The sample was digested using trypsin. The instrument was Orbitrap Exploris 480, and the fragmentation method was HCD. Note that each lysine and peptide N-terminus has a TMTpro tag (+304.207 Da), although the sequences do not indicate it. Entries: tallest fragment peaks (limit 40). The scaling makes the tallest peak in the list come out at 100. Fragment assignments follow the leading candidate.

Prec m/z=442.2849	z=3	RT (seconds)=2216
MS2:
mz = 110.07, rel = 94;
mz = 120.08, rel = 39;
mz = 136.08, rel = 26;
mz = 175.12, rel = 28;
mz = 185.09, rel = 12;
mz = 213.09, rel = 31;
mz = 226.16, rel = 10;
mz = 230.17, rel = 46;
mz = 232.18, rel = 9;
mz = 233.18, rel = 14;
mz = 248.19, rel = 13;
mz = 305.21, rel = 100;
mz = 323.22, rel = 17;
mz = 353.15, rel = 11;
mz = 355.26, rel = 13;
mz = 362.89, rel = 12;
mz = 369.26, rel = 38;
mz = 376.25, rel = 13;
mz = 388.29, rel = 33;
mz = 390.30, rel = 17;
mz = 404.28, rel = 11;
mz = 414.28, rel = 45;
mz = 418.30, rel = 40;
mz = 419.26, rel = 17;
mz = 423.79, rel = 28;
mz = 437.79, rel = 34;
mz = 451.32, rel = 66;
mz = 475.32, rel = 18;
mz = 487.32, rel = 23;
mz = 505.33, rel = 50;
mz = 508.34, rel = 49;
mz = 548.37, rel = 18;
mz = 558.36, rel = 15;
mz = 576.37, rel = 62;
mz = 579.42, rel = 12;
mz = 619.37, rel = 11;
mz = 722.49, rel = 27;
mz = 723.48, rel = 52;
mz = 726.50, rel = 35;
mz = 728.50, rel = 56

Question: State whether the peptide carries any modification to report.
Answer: No modifications to list.

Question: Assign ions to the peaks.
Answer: {"y1": 451.32, "y1 2+": 226.16, "y2": 508.34, "b1": 418.30, "b2": 505.33, "b3": 576.37, "y3-NH3": 619.37, "b2-H2O": 487.32, "b3-H2O": 558.36, "a1": 390.30, "a3": 548.37, "whole tag": 305.21}

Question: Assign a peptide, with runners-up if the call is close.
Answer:
1. ISALQGK [98%]